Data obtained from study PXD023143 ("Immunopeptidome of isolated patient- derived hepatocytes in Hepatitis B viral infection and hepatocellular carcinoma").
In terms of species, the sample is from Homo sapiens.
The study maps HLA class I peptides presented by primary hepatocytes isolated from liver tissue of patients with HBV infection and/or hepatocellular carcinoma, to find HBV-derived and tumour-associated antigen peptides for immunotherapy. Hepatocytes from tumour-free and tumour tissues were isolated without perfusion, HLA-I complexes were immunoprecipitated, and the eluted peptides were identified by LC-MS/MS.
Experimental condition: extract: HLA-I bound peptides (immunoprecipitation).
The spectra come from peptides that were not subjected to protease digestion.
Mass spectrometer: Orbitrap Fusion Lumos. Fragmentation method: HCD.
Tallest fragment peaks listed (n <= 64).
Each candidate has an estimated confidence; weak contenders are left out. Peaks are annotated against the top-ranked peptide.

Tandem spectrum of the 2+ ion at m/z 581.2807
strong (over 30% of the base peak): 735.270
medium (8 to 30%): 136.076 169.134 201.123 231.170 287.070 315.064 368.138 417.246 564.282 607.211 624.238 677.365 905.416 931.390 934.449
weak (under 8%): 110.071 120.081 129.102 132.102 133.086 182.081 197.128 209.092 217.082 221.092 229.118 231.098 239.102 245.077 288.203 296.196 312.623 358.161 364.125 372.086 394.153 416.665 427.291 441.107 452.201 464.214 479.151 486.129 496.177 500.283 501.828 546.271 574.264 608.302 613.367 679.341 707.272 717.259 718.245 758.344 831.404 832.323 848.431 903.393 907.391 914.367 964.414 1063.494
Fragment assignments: 110.071 immonium H, 132.102 y1+, 169.134 internal PV-CO, 197.128 internal PV, 231.170 y2+, 296.196 internal PVV, 364.125 b3+, 368.138 b6++, 416.665 b7++, 427.291 y4+, 479.151 b4+, 496.177 internal HDDQ, 607.211 b5+, 707.272 a6+, 717.259 b6-H2O+, 718.245 b6-NH3+, 735.270 b6+, 832.323 b7+, 903.393 a8+, 914.367 b8-NH3+, 931.390 b8+
Peptide matches:
  [Gln->pyro-Glu]-QHDDQQPVVL - confident
Mods: cyclisation to pyroglutamate on the N-terminus | Elemental formula: C50H76N14O18 | Calculated mass: 1160.5462 Da | Precursor error: +0.6 ppm | Matched intensity: 49% | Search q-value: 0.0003 | Measured neutral mass: 1160.547 Da